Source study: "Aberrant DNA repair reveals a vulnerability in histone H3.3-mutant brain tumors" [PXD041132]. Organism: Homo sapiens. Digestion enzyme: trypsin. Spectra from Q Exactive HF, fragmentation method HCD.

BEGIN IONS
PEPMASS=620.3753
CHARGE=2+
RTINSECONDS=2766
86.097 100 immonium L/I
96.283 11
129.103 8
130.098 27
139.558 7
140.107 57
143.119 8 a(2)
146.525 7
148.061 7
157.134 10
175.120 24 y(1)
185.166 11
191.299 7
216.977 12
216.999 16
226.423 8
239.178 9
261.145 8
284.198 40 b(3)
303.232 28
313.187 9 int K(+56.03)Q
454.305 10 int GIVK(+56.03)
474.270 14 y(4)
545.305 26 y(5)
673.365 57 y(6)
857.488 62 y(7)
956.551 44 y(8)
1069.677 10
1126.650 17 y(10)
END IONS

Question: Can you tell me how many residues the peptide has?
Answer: 11 residues long.

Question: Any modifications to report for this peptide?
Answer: Yes, the peptide is modified: propionylation on K5.

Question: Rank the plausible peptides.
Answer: IGIVK(+56.03)QAGLER [0.90]

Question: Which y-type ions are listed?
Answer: y1, y4, y5, y6, y7, y8 and y10.